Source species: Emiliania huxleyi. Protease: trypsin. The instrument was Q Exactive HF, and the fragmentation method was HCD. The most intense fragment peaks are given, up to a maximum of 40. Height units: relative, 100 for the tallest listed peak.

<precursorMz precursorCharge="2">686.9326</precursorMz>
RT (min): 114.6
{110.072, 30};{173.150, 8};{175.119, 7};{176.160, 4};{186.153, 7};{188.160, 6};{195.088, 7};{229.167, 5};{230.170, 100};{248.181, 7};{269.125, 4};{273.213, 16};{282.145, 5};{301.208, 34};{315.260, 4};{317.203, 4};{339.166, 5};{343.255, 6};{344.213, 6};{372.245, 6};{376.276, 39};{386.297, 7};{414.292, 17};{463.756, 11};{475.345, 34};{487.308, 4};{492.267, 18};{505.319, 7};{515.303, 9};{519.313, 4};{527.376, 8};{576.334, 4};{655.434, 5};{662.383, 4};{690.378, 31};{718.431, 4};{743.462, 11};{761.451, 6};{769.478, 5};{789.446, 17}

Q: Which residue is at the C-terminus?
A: Lysine, written K.

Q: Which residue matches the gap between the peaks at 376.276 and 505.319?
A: gap=129.043; residue=glutamate (E); residue mass=129.043

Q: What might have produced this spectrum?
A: (tmt)-ALLQNVEK(tmt) - very high, 99%

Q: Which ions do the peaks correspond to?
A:
* 230.170 = tag ion
* 273.213 = a1
* 301.208 = b1
* 376.276 = y1
* 386.297 = a2
* 414.292 = b2
* 487.308 = y2-H2O
* 505.319 = y2
* 527.376 = b3
* 655.434 = b4
* 718.431 = y4
* 769.478 = b5

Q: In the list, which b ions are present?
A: b1, b2, b3, b4 and b5.

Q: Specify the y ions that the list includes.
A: y1, y2 and y4.

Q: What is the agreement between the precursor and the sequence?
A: Error in ppm: +1.1 (calculated m/z 686.9318).

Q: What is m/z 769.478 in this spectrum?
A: At m/z 769.478: b5, corresponding to the first 5 residues (ALLQN), charge 1+.